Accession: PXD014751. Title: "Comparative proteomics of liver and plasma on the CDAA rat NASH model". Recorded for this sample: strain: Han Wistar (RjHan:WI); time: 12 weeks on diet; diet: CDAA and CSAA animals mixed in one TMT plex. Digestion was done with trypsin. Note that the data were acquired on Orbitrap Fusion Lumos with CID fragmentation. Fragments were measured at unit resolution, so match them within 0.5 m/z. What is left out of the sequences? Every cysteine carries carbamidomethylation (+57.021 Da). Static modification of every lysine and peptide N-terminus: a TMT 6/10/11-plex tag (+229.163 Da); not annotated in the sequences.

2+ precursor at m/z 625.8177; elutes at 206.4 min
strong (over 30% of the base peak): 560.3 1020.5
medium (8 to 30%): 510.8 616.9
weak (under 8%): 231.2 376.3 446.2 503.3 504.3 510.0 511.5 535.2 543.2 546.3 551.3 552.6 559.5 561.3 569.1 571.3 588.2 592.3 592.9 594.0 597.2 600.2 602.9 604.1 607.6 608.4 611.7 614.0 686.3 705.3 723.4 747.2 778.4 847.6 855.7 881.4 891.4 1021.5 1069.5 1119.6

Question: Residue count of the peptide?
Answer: It has 8 residues.

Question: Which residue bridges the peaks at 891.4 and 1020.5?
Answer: The separation is 129.1, consistent with glutamate (E) at residue mass 129.0.

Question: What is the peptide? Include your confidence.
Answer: ICCDLEVL (confidence 99%)

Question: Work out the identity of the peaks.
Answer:
b6+ 1020.5
prec-H2O++ 616.9
y2+ 231.2
b5+ 891.4
b6+ isotope 1021.5

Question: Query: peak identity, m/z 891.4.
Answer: The m/z 891.4 peak is b5+, meaning the first 5 residues (ICCDL), charge 1+.

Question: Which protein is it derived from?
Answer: Propionyl-CoA carboxylase beta chain, mitochondrial (Pccb, P07633), residues 517 to 524.

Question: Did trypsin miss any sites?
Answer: Zero.